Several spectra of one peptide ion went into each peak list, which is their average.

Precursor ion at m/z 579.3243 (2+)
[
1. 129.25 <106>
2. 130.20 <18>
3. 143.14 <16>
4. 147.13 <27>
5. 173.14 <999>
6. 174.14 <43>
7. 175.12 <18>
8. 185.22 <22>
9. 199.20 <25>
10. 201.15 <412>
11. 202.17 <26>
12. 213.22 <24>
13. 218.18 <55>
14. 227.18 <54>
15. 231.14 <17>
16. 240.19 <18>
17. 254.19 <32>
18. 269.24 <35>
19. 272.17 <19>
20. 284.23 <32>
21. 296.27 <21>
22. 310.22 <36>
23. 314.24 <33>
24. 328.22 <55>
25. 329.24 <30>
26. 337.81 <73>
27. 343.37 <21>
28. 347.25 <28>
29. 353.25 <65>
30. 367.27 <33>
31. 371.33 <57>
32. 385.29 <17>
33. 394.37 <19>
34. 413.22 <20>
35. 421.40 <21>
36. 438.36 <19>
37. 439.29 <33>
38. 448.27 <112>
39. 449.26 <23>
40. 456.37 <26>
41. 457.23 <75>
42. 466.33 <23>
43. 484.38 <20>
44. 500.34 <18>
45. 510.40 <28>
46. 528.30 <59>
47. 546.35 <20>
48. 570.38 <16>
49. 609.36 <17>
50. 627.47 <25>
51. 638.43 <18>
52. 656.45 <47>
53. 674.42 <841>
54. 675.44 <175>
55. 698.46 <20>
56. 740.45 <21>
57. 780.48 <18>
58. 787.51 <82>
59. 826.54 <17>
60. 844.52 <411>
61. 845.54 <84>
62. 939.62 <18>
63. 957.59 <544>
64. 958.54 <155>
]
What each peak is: y1-H2O 129.25, y1 147.13, a2 173.14, b2 201.15, y2 218.18, b3-H2O 296.27, b3 314.24, y6²⁺ 337.81, a4 343.37, y3 347.25, b4-H2O 353.25, b4 371.33, y4 448.27, y4+i 449.26, a5 456.37, b5-H2O 466.33, b5 484.38, y6-H2O 656.45, y6 674.42, y6+i 675.44, y7 787.51, y8 844.52, y8+i 845.54, y9 957.59, y9+i 958.54
Call: TVLGLPETEAK - 99%
Monoisotopic mass: 1156.6340 Da | Backbone bonds with an ion: 8 of 10 | Order taken from the database: T1-V2, P6-E7

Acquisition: Source species: Zea mays. Peptide fragmentation: HCD. Fragment masses are of low resolution, good to about 0.5 m/z.